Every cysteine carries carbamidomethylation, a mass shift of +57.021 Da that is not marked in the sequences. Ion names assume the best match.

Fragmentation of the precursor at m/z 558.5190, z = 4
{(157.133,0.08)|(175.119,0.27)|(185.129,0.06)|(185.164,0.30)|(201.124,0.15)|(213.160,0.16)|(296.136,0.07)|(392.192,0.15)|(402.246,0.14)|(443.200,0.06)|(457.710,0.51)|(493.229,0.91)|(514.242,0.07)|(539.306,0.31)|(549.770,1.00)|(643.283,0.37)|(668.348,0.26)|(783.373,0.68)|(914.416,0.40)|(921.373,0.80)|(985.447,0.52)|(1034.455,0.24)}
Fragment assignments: 175.119 -> y1; 402.246 -> y3; 539.306 -> y4; 668.348 -> y5; 783.373 -> y6; 392.192 -> y6^2; 914.416 -> y7; 457.710 -> y7^2; 985.447 -> y8; 493.229 -> y8^2; 549.770 -> y9^2; 296.136 -> b3; 443.200 -> b4; 514.242 -> b5; 643.283 -> b6; 921.373 -> b8; 1034.455 -> b9; 157.133 -> int(LA-CO); 185.129 -> int(LA); 185.164 -> int(LV-CO); 213.160 -> int(LV)
Top candidate: ASHFAEYDLVLAMDEHNLR
Est. probability: 0.99
Modified residues: none | Formula: C98H147N27O31S | Error: -0.4 ppm | Intensity explained: 98% | Backbone bonds with an ion: 14 of 18 | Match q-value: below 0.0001 | Source protein: protein-tyrosine-phosphatase (etp, Q88LM6) | Position in protein: 75-93

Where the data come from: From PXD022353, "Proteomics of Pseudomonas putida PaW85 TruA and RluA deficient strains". The sample was sourced from Pseudomonas putida KT2440. The sample: strain: PaW85 (KT2440 isogenic); material: whole cells; genotype: wild type; medium: M9 glucose + casamino acids; time: mid-log phase. Proteins were proteolysed with trypsin. MS used: LTQ Orbitrap XL.